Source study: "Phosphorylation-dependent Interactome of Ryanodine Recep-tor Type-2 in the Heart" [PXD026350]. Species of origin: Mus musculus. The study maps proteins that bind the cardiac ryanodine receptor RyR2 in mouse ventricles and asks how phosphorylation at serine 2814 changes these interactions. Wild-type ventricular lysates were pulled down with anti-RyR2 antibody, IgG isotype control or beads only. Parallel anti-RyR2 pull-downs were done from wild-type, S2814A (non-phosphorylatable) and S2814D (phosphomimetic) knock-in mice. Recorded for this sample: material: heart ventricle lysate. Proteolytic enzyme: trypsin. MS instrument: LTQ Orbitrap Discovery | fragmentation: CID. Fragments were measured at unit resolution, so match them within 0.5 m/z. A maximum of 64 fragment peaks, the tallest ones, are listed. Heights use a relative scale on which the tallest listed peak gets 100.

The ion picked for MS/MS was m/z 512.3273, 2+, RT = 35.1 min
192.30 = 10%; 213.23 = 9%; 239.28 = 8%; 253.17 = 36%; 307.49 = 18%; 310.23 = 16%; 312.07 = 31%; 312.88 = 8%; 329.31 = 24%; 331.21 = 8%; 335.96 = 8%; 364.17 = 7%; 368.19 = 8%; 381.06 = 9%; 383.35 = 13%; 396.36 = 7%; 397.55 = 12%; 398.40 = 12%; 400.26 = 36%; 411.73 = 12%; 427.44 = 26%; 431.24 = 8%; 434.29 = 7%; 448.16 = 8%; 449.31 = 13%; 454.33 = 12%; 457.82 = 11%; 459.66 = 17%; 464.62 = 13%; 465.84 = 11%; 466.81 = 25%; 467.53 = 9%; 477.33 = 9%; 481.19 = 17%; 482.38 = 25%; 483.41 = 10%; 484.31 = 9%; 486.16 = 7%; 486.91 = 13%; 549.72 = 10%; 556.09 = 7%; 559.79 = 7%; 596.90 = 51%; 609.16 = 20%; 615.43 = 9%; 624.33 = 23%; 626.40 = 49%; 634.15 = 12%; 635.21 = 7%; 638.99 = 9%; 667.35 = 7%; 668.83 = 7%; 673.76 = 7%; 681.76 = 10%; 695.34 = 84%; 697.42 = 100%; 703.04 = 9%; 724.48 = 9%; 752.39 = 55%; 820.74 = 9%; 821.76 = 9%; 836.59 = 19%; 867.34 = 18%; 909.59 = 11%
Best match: [+57.0215]-LRALLAGPR
How sure: probable, 90%
Modifications: carbamidomethylation on the N-terminus; Calculated monoisotopic mass: 1022.6349 Da; Matched intensity: 39%; Protein match: Natriuretic peptides A (Nppa, P05125); Species: Mus musculus; Residues whose order the peaks leave open: P8-R9
Peak annotations:
192.30 = 10% <unassigned>; 213.23 = 9% <unassigned>; 239.28 = 8% <unassigned>; 253.17 = 36% <unassigned>; 307.49 = 18% <unassigned>; 310.23 = 16% <b2-NH3>; 312.07 = 31% <unassigned>; 312.88 = 8% <unassigned>; 329.31 = 24% <y3>; 331.21 = 8% <unassigned>; 335.96 = 8% <unassigned>; 364.17 = 7% <unassigned>; 368.19 = 8% <unassigned>; 381.06 = 9% <unassigned>; 383.35 = 13% <unassigned>; 396.36 = 7% <unassigned>; 397.55 = 12% <unassigned>; 398.40 = 12% <b3>; 400.26 = 36% <y4>; 411.73 = 12% <unassigned>; 427.44 = 26% <y8++>; 431.24 = 8% <unassigned>; 434.29 = 7% <unassigned>; 448.16 = 8% <unassigned>; 449.31 = 13% <unassigned>; 454.33 = 12% <unassigned>; 457.82 = 11% <unassigned>; 459.66 = 17% <unassigned>; 464.62 = 13% <unassigned>; 465.84 = 11% <unassigned>; 466.81 = 25% <unassigned>; 467.53 = 9% <unassigned>; 477.33 = 9% <unassigned>; 481.19 = 17% <unassigned>; 482.38 = 25% <unassigned>; 483.41 = 10% <unassigned>; 484.31 = 9% <unassigned>; 486.16 = 7% <unassigned>; 486.91 = 13% <unassigned>; 549.72 = 10% <unassigned>; 556.09 = 7% <unassigned>; 559.79 = 7% <unassigned>; 596.90 = 51% <unassigned>; 609.16 = 20% <unassigned>; 615.43 = 9% <unassigned>; 624.33 = 23% <b5>; 626.40 = 49% <y6>; 634.15 = 12% <unassigned>; 635.21 = 7% <unassigned>; 638.99 = 9% <unassigned>; 667.35 = 7% <a6>; 668.83 = 7% <unassigned>; 673.76 = 7% <unassigned>; 681.76 = 10% <unassigned>; 695.34 = 84% <b6>; 697.42 = 100% <y7>; 703.04 = 9% <unassigned>; 724.48 = 9% <unassigned>; 752.39 = 55% <b7>; 820.74 = 9% <unassigned>; 821.76 = 9% <unassigned>; 836.59 = 19% <unassigned>; 867.34 = 18% <unassigned>; 909.59 = 11% <unassigned>